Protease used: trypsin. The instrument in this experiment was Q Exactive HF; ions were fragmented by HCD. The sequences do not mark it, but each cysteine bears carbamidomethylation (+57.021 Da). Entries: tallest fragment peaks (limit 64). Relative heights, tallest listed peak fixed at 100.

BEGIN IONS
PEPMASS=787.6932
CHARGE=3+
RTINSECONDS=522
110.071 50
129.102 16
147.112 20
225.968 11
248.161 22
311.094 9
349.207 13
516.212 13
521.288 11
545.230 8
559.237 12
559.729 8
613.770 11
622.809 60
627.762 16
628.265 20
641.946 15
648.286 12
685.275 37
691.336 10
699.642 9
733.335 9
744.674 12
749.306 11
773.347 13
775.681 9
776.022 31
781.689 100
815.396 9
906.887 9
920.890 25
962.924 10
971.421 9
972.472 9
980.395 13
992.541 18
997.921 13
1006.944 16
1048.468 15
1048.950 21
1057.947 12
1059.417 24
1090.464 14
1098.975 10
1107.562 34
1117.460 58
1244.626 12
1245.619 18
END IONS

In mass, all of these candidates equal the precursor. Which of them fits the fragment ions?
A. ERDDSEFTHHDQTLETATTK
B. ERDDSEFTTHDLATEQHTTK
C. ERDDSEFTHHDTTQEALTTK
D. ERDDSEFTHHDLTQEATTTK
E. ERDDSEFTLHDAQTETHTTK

Answer: A
Totals of matched b and y ions: 20 for A, 8 for B, 16 for C, 18 for D and 8 for E.

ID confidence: 0.98
Peaks accounted for:
110.071 imm. H
129.102 y1-H2O
147.112 y1
248.161 y2
349.207 y3
516.212 b4
521.288 y5
559.237 b9++
622.809 y11++
627.762 b10++
628.265 b10++ isotope
685.275 b11++
691.336 y12++
733.335 y13-NH3++
749.306 b12++
781.689 prec-H2O+++
815.396 y14++
920.890 b15++
971.421 b16++
980.395 b8
992.541 y9
997.921 b17-H2O++
1006.944 b17++
1048.468 b18-H2O++
1048.950 b18-NH3++
1098.975 b19-H2O++
1107.562 y10
1117.460 b9
1244.626 y11
1245.619 y11 isotope